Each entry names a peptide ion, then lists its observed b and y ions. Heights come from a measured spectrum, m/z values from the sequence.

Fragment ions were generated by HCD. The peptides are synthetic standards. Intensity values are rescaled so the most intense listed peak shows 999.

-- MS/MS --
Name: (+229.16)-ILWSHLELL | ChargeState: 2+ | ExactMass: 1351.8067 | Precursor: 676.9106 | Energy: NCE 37
# Mass | Relative | assignment
132.102 | 50 | y1
245.186 | 90 | y2
343.254 | 120 | b1
433.758 | 999 | b5++
456.338 | 180 | b2
490.300 | 270 | b6++
554.821 | 579 | b7++
611.363 | 60 | b8++
624.372 | 30 | y5
642.418 | 250 | b3
729.450 | 869 | b4
866.509 | 160 | b5
979.593 | 20 | b6

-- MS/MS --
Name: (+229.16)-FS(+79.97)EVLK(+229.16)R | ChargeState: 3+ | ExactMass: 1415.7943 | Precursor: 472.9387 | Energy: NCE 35
# Mass | Relative | assignment
175.119 | 500 | y1
266.692 | 90 | y2++
323.234 | 320 | y3++
372.768 | 999 | y4++
377.239 | 60 | b1
437.290 | 310 | y5++
544.237 | 20 | b2
621.849 | 60 | b6++
673.280 | 30 | b3
772.348 | 30 | b4

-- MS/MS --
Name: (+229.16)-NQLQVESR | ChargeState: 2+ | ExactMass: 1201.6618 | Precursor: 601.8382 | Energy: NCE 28
# Mass | Relative | assignment
175.119 | 500 | y1
262.151 | 999 | y2
344.213 | 190 | b1
391.194 | 60 | y3
472.272 | 320 | b2
490.262 | 70 | y4
585.356 | 320 | b3
618.321 | 100 | y5
713.414 | 699 | b4
731.405 | 190 | y6
812.483 | 350 | b5
859.463 | 220 | y7
941.525 | 719 | b6
1028.557 | 210 | b7

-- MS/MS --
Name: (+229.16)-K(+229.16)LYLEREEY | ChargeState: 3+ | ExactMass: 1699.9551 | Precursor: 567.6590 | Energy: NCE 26
# Mass | Relative | assignment
182.081 | 375 | y1
294.218 | 522 | b1++
350.760 | 602 | b2++
432.291 | 545 | b3++
488.833 | 397 | b4++
553.355 | 999 | b5++
596.267 | 318 | y4
725.310 | 216 | y5
838.394 | 397 | y6
1001.457 | 204 | y7
1114.542 | 329 | y8